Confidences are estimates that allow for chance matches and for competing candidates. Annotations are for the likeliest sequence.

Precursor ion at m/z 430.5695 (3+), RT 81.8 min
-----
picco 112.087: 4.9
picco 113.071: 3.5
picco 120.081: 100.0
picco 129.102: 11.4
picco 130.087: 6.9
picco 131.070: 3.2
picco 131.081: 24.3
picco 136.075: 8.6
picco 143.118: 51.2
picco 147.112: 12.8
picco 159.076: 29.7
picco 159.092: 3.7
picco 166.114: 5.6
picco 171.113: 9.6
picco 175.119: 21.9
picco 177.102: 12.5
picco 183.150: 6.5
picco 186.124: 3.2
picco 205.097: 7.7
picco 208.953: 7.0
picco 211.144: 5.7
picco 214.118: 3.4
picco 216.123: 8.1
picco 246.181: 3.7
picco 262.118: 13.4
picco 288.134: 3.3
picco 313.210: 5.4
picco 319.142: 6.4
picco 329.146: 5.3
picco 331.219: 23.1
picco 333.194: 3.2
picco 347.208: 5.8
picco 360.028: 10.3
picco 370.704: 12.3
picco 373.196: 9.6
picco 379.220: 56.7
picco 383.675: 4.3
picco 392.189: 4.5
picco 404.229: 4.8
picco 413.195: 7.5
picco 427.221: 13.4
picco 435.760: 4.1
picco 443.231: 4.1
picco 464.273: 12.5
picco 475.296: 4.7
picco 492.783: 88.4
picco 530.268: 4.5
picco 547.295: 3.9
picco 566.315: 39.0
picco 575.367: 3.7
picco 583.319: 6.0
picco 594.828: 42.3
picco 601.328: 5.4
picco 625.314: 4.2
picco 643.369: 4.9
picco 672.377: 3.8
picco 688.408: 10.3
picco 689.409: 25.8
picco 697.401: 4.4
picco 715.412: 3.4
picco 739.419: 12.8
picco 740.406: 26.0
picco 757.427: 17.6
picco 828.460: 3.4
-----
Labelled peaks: 175.119 = y1+ +R | 331.219 = y2+ +R | 166.114 = y2++ | 547.295 = y4+ +TD | 757.427 = y6+ +PI | 379.220 = y6++ | 435.760 = y7++ +I | 464.273 = y8++ +G | 492.783 = y9++ +G | 566.315 = y10++ +F | 594.828 = y11++ +G | 159.076 = b2+ +TG | 313.210 = y2-H2O+ | 530.268 = y4-NH3+ | 739.419 = y6-H2O+ | 740.406 = y6-NH3+ | 370.704 = y6-NH3++ | 288.134 = b3-H2O+ | 131.081 = a2+ | 143.118 = internal GI-CO | 171.113 = internal GI | 177.102 = internal GF-CO | 183.150 = internal IP-CO | 205.097 = internal GF | 211.144 = internal IP | 262.118 = internal GFG | 319.142 = internal GFGG | 427.221 = internal PITD | 583.319 = internal PITDR | 112.087 = imm. R-NH3 | 120.081 = imm. F
Assignment: TGFGGIPITDRR (confidence 99%)
Mods: none
Chemical formula: C56H92N18O17
Monoisotopic mass: 1288.6888 Da
Mass error: -1.6 ppm
Explained intensity: 76%
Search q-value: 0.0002
Source protein: Cytochrome c oxidase assembly protein COX11, mitochondrial (COX11, P19516)
Residues: 114-125
Taxon: Saccharomyces cerevisiae

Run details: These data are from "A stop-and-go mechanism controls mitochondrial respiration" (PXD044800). The sample comes from Saccharomyces cerevisiae. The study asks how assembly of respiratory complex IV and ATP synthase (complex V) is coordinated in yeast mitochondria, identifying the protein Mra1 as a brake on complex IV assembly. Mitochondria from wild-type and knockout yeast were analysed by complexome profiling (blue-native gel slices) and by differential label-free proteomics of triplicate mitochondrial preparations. Conditions of this sample: material: mitochondria. Proteins were digested with trypsin. The instrument used was Orbitrap Exploris 480.